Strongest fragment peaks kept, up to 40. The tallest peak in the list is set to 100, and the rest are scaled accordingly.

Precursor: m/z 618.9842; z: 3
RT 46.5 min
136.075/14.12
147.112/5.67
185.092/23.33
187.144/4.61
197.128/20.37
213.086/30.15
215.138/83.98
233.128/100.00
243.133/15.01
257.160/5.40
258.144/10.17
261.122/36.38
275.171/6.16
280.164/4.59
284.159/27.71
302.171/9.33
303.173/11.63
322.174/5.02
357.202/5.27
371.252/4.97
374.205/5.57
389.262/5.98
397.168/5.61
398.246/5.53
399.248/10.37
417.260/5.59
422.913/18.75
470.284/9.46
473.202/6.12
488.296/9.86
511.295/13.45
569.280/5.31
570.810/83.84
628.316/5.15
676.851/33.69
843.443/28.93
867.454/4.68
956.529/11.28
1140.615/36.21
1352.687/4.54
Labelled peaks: 147.112 y1; 275.171 y2; 511.295 y4; 843.443 y7; 956.529 y8; 1140.615 y10; 570.810 y10++; 628.316 y11++; 1352.687 y12; 676.851 y12++; 243.133 b2; 257.160 y2-H2O; 258.144 y2-NH3; 322.174 b3-H2O; 215.138 a2; 185.092 int. PS; 213.086 int. PD; 233.128 int. PY-CO; 261.122 int. PY; 374.205 int. LPY; 397.168 int. PDPS; 473.202 int. PYPD; 136.075 immonium Y
Candidate peptides:
#1 ELPYPDPSLGQFHVQK, near certain
Error: -0.2 ppm
Intensity explained: 78%
Bond coverage: 9 of 15
Precursor neutral mass: 1853.931 Da
Residues the ladder does not order: E1-L2, P3-Y4, P7-S8, G10-F12, H13-V14

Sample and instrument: The sample was prepared from Xenopus laevis. Digestion of the proteins employed trypsin. What were the spectra measured on? Q Exactive Plus.